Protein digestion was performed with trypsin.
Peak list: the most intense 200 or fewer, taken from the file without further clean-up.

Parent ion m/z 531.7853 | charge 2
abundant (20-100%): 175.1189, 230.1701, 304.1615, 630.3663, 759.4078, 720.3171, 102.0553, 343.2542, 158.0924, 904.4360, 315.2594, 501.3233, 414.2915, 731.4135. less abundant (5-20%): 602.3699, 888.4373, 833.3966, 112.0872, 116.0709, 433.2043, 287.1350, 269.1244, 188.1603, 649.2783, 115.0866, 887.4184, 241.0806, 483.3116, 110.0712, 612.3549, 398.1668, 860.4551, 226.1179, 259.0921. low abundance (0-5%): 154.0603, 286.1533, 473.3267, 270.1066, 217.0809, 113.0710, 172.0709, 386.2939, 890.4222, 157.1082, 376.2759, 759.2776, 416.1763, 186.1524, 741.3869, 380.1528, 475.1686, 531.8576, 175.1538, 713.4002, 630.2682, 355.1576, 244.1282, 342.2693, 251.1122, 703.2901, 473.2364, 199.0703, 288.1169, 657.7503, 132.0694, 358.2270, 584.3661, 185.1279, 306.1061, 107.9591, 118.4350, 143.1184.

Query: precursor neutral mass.
M = (m/z − 1.00728) × 2 = 1061.556 Da.

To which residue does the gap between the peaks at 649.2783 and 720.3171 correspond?
Here the gap is 71.0388, a match for alanine (A) with its residue mass of 71.0371.

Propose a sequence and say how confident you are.
(+229.16)-IASEEER
Confidence in the match: 99%

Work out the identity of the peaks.
102.0553 -> immonium E; 112.0872 -> immonium R-NH3; 157.1082 -> y1-H2O; 158.0924 -> y1-NH3; 175.1189 -> y1; 199.0703 -> internal SE-H2O; 217.0809 -> internal SE; 230.1701 -> intact tag; 241.0806 -> internal EE-H2O; 259.0921 -> internal EE; 270.1066 -> internal ASE-H2O; 286.1533 -> y2-H2O; 287.1350 -> y2-NH3; 288.1169 -> internal ASE; 304.1615 -> y2; 315.2594 -> a1; 343.2542 -> b1; 386.2939 -> a2; 414.2915 -> b2; 416.1763 -> y3-NH3; 433.2043 -> y3; 473.3267 -> a3; 475.1686 -> internal SEEE; 483.3116 -> b3-H2O; 501.3233 -> b3; 602.3699 -> a4; 612.3549 -> b4-H2O; 630.3663 -> b4; 649.2783 -> y5; 703.2901 -> y6-NH3; 720.3171 -> y6; 731.4135 -> a5; 759.4078 -> b5